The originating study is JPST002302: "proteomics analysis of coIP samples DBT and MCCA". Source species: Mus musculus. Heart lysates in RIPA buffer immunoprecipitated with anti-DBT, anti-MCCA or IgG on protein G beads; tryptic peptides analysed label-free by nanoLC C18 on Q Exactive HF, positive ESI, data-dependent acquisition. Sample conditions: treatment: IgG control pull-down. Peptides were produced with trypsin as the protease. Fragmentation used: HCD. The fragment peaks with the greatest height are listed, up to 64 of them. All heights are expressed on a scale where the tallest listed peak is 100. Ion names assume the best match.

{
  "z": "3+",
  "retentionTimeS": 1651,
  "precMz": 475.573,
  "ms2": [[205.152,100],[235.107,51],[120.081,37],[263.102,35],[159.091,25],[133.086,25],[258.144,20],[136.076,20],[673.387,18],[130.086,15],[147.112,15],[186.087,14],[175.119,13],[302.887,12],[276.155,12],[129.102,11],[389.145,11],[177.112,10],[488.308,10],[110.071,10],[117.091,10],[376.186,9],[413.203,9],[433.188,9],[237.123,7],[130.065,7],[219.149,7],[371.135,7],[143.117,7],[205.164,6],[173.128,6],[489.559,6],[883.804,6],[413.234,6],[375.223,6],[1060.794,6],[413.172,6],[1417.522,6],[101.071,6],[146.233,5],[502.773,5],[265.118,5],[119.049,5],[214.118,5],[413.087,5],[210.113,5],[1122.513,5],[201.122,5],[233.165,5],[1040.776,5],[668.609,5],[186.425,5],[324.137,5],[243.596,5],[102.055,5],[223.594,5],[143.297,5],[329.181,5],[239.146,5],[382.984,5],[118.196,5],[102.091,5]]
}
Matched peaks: 159.09 = immonium W; 258.14 = y2-H2O; 136.08 = immonium Y; 673.39 = y6; 130.09 = y1-NH3; 147.11 = y1; 276.16 = y2; 129.10 = y1-H2O; 389.15 = WSD internal; 488.31 = y4; 433.19 = b3-H2O; 237.12 = a2; 371.14 = WSD-H2O internal; 375.22 = y3; 101.07 = immonium Q; 265.12 = b2; 102.06 = immonium E
Likeliest peptide: YTWSDVGQLVEK
Confidence in the match: firm, 99%
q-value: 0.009
Protein: Glycogen debranching enzyme (Agl, F8VPN4)
Location: 192-203
Organism: Mus musculus
Order not shown by the fragments: Y1-T2, W3-V6, G7-Q8